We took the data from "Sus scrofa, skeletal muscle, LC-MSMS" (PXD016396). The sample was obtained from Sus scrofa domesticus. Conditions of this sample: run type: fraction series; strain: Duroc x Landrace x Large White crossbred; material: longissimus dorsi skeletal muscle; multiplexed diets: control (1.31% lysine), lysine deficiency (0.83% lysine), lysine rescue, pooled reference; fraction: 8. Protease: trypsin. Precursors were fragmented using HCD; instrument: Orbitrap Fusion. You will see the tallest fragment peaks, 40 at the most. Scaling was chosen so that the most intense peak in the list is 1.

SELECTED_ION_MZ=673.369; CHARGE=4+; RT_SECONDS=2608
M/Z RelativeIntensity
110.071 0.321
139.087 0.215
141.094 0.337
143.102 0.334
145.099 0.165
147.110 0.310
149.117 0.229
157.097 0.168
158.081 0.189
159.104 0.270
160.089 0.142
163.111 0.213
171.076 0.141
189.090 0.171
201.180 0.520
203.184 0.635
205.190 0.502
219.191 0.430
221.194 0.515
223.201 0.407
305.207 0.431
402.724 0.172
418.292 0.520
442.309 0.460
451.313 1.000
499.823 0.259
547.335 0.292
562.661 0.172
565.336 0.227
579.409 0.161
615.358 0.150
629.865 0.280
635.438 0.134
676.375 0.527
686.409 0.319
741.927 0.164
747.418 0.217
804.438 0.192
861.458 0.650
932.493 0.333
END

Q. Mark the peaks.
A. 451.313 y1 +K[+304.2054], 442.309 y2²⁺ +K[+304.2054], 499.823 y3²⁺ +N[+0.9840], 565.336 y4²⁺ +M, 629.865 y5²⁺ +E, 686.409 y6²⁺ +I, 418.292 b1 +[+304.2054]-L, 547.335 b2 +E, 676.375 b3 +E, 747.418 b4 +A, 804.438 b5 +G, 861.458 b6 +G, 932.493 b7 +A, 741.927 y7-NH3²⁺

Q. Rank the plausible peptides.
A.
- [+304.2054]-LEEAGGATSAQIEMN[+0.9840]K[+304.2054]K[+304.2054]: 0.98